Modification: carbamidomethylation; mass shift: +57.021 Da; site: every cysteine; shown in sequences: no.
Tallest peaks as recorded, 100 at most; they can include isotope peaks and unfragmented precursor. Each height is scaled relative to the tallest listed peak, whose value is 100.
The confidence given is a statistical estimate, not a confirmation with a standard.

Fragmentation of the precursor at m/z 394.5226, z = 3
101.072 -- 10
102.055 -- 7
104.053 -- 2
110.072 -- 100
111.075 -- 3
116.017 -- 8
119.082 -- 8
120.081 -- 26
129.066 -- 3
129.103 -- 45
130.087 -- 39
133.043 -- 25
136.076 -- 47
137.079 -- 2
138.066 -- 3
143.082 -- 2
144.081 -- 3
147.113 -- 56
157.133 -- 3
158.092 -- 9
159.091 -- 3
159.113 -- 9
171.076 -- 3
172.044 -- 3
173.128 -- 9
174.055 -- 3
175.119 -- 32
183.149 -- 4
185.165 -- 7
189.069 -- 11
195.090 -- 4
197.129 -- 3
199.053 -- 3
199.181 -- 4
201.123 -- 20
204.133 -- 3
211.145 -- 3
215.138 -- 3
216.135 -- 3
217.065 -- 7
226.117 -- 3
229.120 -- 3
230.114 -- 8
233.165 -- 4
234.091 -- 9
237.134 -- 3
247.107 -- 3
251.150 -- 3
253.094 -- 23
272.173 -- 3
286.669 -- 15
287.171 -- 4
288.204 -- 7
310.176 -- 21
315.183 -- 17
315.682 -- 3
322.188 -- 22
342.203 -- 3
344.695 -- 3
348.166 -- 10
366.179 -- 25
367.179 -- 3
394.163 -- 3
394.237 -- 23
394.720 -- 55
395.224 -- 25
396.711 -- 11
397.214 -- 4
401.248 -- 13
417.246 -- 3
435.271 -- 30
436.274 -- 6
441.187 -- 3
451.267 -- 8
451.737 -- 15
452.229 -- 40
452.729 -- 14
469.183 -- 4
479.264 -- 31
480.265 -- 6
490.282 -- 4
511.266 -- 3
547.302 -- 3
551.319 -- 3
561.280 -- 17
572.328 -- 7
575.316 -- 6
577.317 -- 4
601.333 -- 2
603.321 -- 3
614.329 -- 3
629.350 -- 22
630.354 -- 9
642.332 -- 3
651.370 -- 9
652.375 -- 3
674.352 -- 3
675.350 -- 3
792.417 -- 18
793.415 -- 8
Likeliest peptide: CTQYGHIFR (very high, 99%)
Mods: only the fixed ones
Elemental formula: C52H76N16O14S
Theoretical neutral mass: 1180.5448 Da
Error: +1.0 ppm
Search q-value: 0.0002
Order taken from the database: T2-Q3
Fragment assignments:
101.07	imm. Q
110.07	imm. H
111.08	imm. H isotope
120.08	imm. F
133.04	a1
136.08	imm. Y
137.08	imm. Y isotope
158.09	y1-NH3
175.12	y1
195.09	int GH
230.11	int TQ
234.09	a2
251.15	int HI
286.67	y4++
287.17	y4++ isotope
315.18	y5++
315.68	y5++ isotope
322.19	y2
396.71	y6++
397.21	y6++ isotope
435.27	y3
436.27	y3 isotope
452.23	y7-NH3++
452.73	y7-NH3++ isotope
511.27	y8++
572.33	y4
629.35	y5
630.35	y5 isotope
792.42	y6
793.42	y6 isotope

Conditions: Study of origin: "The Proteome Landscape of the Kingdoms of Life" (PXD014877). A survey of the proteomes of about 100 taxonomically diverse organisms from all kingdoms of life (bacteria, archaea, protists, fungi, plants, animals), measured with one standardized workflow using a microstructured chromatography column. Eukaryotic digests were split into 8 high-pH reversed-phase fractions, while prokaryotes were measured as single runs. The data are used to compare proteome composition across species and to train peptide property prediction. The sample: organism: Gallus gallus; fraction: high-pH fraction 7. Enzymatic digestion was performed using trypsin. Fragmentation by HCD; spectra measured on Q Exactive.